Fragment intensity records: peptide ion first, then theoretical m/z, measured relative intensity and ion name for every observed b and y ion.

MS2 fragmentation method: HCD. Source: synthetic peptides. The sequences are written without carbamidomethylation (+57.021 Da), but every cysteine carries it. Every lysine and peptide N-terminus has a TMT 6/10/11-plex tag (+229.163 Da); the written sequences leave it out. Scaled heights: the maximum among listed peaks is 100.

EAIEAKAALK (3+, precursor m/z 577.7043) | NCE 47
430.250	100.0 (b_2)
359.213	94.0 (b_1)
376.276	92.0 (y_1)
672.377	72.0 (b_4)
631.434	51.0 (y_4)
543.334	49.0 (b_3)
560.397	49.0 (y_3)
489.360	43.0 (y_2)
743.414	30.0 (b_5)
586.358	19.0 (b_7^2+)
550.839	18.0 (b_6^2+)
686.950	18.0 (y_9^2+)
530.368	15.0 (y_6^2+)
621.877	13.0 (b_8^2+)
594.889	12.0 (y_7^2+)
678.419	9.0 (b_9^2+)

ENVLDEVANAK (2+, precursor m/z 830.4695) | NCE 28
800.435	100.0 (b_5)
860.504	82.0 (y_6)
376.276	54.0 (y_1)
572.324	52.0 (b_3)
929.478	42.0 (b_6)
1088.615	40.0 (y_8)
685.408	34.0 (b_4)
1028.546	34.0 (b_7)
632.393	33.0 (y_4)
359.213	31.0 (b_1)
975.531	31.0 (y_7)
447.313	28.0 (y_2)
561.356	27.0 (y_3)
1284.663	27.0 (b_10)
731.461	25.0 (y_5)
1301.726	23.0 (y_10)
473.256	22.0 (b_2)
1213.626	13.0 (b_9)
1099.583	11.0 (b_8)

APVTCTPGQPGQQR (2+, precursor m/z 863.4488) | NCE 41
301.207	100.0 (b_1)
867.443	61.0 (y_8)
585.310	48.0 (y_5)
1425.690	44.0 (y_13)
175.119	30.0 (y_1)
1229.569	21.0 (y_11)
497.328	20.0 (b_3)
758.407	17.0 (b_5)
398.260	16.0 (b_2)
598.376	16.0 (b_4)
859.455	15.0 (b_6)
968.491	14.0 (y_9)
1128.521	13.0 (y_10)
303.178	7.0 (y_2)
770.390	7.0 (y_7)
1141.587	6.0 (b_9)
1013.529	5.0 (b_8)
1328.638	5.0 (y_12)
488.258	4.0 (y_4)
713.369	4.0 (y_6)
431.236	3.0 (y_3)
1551.779	3.0 (b_13)

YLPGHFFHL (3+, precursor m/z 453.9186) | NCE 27
506.318	100.0 (b_2)
399.229	96.0 (b_5^2+)
472.763	86.0 (b_6^2+)
660.392	86.0 (b_4)
546.297	63.0 (b_7^2+)
350.682	59.0 (y_5^2+)
393.234	50.0 (b_1)
563.298	45.0 (y_4)
416.229	41.0 (y_3)
269.161	40.0 (y_2)
614.827	32.0 (b_8^2+)
427.719	31.0 (y_7^2+)
132.102	25.0 (y_1)
757.378	17.0 (y_6)
700.357	10.0 (y_5)
1091.588	9.0 (b_7)
854.431	8.0 (y_7)
797.451	7.0 (b_5)
944.519	5.0 (b_6)
603.370	3.0 (b_3)
379.193	2.0 (y_6^2+)
484.261	2.0 (y_8^2+)

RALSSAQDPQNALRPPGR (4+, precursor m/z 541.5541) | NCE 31
529.793	100.0 (b_8^2+)
553.315	100.0 (y_10^2+)
426.246	11.1 (y_4)
175.119	5.6 (y_1)
472.280	5.6 (b_7^2+)
610.828	5.6 (y_11^2+)
642.349	5.6 (b_10^2+)
408.250	2.8 (b_6^2+)
579.990	2.8 (b_14^3+)
663.699	2.8 (b_17^3+)
674.858	2.8 (y_12^2+)
710.376	2.8 (y_13^2+)

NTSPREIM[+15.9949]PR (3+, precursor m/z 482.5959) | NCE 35
532.293	100.0 (b_3)
587.808	80.0 (b_8^2+)
514.290	73.3 (b_7^2+)
445.261	66.7 (b_2)
457.747	66.7 (y_7^2+)
175.119	46.7 (y_1)
393.227	46.7 (b_5^2+)
272.172	40.0 (y_2)
344.213	20.0 (b_1)
661.334	20.0 (y_5)
419.207	13.3 (y_3)
551.787	6.7 (y_9^2+)

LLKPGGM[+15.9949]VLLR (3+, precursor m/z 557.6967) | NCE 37
407.302	100.0 (b_3^2+)
175.119	84.0 (y_1)
586.367	41.0 (b_7^2+)
343.254	36.0 (b_1)
635.901	31.0 (b_8^2+)
512.850	28.0 (b_6^2+)
456.338	25.0 (b_2)
692.444	19.0 (b_9^2+)
858.487	18.0 (y_8)
500.355	11.0 (y_4)
484.339	9.0 (b_5^2+)
608.376	7.0 (y_9^2+)
664.918	7.0 (y_10^2+)
748.986	6.0 (b_10^2+)
813.596	5.0 (b_3)
288.203	4.0 (y_2)
401.287	4.0 (y_3)
429.747	2.0 (y_8^2+)
455.828	2.0 (b_4^2+)
761.434	2.0 (y_7)

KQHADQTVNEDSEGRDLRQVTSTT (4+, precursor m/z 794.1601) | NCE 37
519.808	100.0 (b_5^2+)
725.368	79.0 (y_13^2+)
426.776	49.0 (b_3^2+)
617.331	35.0 (y_11^2+)
905.505	35.0 (y_8)
862.952	28.0 (b_11^2+)
462.295	24.0 (b_4^2+)
583.838	24.0 (b_6^2+)
757.045	24.0 (b_16^3+)
358.247	22.0 (b_2^2+)
634.362	21.0 (b_7^2+)
782.882	15.0 (y_14^2+)
1068.512	14.0 (y_19^2+)
683.896	13.0 (b_8^2+)
740.917	13.0 (b_9^2+)
805.439	11.0 (b_10^2+)
587.428	10.0 (b_1)
715.487	10.0 (b_2)
1126.025	10.0 (y_20^2+)
1161.544	10.0 (y_21^2+)
294.218	8.0 (b_1^2+)
221.113	7.0 (y_2)
1020.532	7.0 (y_9)
792.421	6.0 (y_7)
120.066	5.0 (y_1)
953.959	5.0 (y_17^2+)
389.561	4.0 (b_6^3+)
1004.483	4.0 (y_18^2+)
308.145	3.0 (y_3)
575.637	3.0 (b_11^3+)